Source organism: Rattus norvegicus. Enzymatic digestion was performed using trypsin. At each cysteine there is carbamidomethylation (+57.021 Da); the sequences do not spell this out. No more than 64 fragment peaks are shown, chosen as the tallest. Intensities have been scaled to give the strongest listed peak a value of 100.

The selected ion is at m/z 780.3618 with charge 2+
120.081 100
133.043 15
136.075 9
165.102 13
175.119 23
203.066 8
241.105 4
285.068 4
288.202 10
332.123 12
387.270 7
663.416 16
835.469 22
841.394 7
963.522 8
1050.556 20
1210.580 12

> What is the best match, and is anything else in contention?
1. DSFCSQGDYLVLR: very high

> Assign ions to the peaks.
{"120.081": "immonium F", "175.119": "y_1", "835.469": "y_7", "1050.556": "y_9", "663.416": "y_5", "133.043": "immonium C(cam)", "1210.580": "y_10", "332.123": "b_3-H2O", "288.202": "y_2", "136.075": "immonium Y", "963.522": "y_8", "203.066": "b_2", "387.270": "y_3"}

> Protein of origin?
Cubilin (Cubn, O70244), residues 2144 to 2156.

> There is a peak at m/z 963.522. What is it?
m/z 963.522: y_8, the last 8 residues (QGDYLVLR), charge 1+.

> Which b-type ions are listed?
b2.